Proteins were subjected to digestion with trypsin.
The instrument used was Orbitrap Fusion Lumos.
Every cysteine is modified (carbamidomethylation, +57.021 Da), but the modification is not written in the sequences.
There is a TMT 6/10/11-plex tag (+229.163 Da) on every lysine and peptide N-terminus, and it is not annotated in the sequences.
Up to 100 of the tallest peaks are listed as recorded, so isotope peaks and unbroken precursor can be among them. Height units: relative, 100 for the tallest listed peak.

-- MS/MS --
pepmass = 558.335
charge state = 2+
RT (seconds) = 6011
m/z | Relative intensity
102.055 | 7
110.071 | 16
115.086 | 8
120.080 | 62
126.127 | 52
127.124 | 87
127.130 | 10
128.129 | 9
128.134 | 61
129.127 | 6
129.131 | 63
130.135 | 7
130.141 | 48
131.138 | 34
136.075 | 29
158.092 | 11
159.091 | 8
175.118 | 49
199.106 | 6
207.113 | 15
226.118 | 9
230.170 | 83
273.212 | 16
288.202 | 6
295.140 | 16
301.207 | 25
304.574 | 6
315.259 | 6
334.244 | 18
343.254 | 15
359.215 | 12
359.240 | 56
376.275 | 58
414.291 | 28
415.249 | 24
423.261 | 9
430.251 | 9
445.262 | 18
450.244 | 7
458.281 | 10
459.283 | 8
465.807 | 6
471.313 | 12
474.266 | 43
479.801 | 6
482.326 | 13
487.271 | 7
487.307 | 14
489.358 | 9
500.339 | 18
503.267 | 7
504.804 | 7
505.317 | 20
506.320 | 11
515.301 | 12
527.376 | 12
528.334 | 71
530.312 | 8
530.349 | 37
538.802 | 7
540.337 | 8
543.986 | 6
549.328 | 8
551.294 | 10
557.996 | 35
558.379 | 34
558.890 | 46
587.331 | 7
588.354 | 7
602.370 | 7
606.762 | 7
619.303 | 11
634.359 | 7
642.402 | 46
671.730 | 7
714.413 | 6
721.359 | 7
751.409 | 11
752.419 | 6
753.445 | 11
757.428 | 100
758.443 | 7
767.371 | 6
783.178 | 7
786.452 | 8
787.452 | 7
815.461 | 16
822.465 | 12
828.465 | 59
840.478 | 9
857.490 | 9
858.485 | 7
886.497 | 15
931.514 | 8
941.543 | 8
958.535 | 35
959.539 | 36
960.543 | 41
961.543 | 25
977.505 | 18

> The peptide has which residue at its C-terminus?
R, arginine.

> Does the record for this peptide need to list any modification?
No, there is none to report.

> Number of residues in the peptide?
8 residues long.

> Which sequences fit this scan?
ALLDDALR (almost certain, 99%)

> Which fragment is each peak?
175.118 is y1 +R, 288.202 is y2 +L, 359.240 is y3 +A, 474.266 is y4 +D, 815.461 is y7 +LLD, 301.207 is b1 +A, 414.291 is b2 +L, 527.376 is b3 +L, 642.402 is b4 +D, 757.428 is b5 +D, 828.465 is b6 +A, 941.543 is b7 +L, 158.092 is y1-NH3, 273.212 is a1, 549.328 is prec-H2O^2, 230.170 is cleaved tag, 126.127 is reporter, 127.124 is reporter, 127.130 is reporter, 128.129 is reporter, 128.134 is reporter, 129.127 is reporter, 129.131 is reporter, 130.135 is reporter, 130.141 is reporter, 131.138 is reporter

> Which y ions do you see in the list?
y1, y2, y3, y4 and y7.

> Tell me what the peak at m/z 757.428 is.
m/z 757.428 is labelled b5, which refers to the first 5 residues (ALLDD), charge 1+.

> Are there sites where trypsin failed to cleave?
No.

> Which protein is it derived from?
Multimerin 2 (MMRN2, A0ABI7WMI4), residues 583 to 590.